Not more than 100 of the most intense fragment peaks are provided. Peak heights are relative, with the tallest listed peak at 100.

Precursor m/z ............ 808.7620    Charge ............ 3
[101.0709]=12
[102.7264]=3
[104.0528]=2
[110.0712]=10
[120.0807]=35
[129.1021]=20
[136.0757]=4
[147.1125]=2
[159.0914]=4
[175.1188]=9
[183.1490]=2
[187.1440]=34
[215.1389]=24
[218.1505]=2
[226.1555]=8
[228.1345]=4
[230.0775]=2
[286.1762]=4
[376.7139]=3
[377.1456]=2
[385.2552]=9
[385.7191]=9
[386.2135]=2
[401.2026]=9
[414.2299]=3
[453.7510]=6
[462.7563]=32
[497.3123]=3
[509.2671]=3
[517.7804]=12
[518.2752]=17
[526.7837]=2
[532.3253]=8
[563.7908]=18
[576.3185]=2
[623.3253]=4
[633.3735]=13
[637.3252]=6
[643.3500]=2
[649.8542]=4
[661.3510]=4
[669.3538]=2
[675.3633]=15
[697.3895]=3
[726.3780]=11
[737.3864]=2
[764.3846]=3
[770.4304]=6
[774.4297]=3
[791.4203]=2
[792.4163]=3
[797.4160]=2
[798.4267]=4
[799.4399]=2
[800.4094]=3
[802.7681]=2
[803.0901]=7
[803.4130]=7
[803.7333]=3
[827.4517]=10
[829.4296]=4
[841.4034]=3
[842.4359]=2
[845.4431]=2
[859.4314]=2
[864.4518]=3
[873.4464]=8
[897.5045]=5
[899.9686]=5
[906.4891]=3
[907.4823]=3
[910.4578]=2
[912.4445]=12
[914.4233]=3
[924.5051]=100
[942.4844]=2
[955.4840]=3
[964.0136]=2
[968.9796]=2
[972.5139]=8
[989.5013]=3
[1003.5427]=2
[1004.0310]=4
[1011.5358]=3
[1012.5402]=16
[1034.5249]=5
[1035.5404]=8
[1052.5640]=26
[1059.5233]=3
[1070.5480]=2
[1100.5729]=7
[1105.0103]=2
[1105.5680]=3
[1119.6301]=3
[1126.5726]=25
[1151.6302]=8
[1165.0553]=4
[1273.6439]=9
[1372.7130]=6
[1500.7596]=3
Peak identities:
  175.1188 y1 +R
  385.2552 y3 +PL
  532.3253 y4 +F
  633.3735 y5 +T
  770.4304 y6 +H
  385.7191 y6++
  827.4517 y7 +G
  414.2299 y7++
  924.5051 y8 +P
  462.7563 y8++
  1052.5640 y9 +Q
  526.7837 y9++
  1151.6302 y10 +V
  576.3185 y10++
  649.8542 y11++ +F
  764.3846 y13++ +ND
  864.4518 y15++ +TV
  899.9686 y16++ +A
  964.0136 y17++ +K
  1012.5402 y18++ +P
  1105.5680 y20++ +AD
  737.3864 y20+++
  215.1389 b2 +TL
  286.1762 b3 +A
  401.2026 b4 +D
  697.3895 b7 +PKA
  897.5045 b9 +TV
  1126.5726 b11 +ND
  563.7908 b11++
  1273.6439 b12 +F
  637.3252 b12++
  1372.7130 b13 +V
  1500.7596 b14 +Q
  376.7139 y6-H2O++
  906.4891 y8-H2O
  907.4823 y8-NH3
  453.7510 y8-H2O++
  1035.5404 y9-NH3
  517.7804 y9-H2O++
  518.2752 y9-NH3++
  1003.5427 y18-H2O++
  1004.0310 y18-NH3++
  187.1440 a2
  803.0901 precursor-NH3+++
  226.1555 int(PK)
  228.1345 int(VQ)
  230.0775 int(ND)
  377.1456 int(NDF)
  101.0709 immonium Q
  110.0712 immonium H
  120.0807 immonium F
Sequence: TLADPKATVNDFVQPGHTFPLR (confident)
Chemical formula: C110H170N30O32
Calculated monoisotopic mass: 2423.2597 Da
Explained intensity: 73%
Source protein: Riboflavin biosynthesis protein RibBA (ribBA, B2UNE8)
Location: 114-135
Protein's organism: Akkermansia muciniphila
Neutral mass: 2423.264 Da
Residues the ladder does not order: T1-L2, T8-V9, N10-D11, P20-L21

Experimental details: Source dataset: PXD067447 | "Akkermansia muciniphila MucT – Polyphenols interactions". Species: Akkermansia muciniphila ATCC BAA-835. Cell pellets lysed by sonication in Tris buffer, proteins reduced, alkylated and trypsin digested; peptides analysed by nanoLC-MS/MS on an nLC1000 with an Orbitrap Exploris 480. The sample: strain: MucT (ATCC BAA-835); material: cells; medium: basal medium; treatment: vehicle control; time: 21 h. The digestion used trypsin. Run on Orbitrap Exploris 480, fragmented with HCD.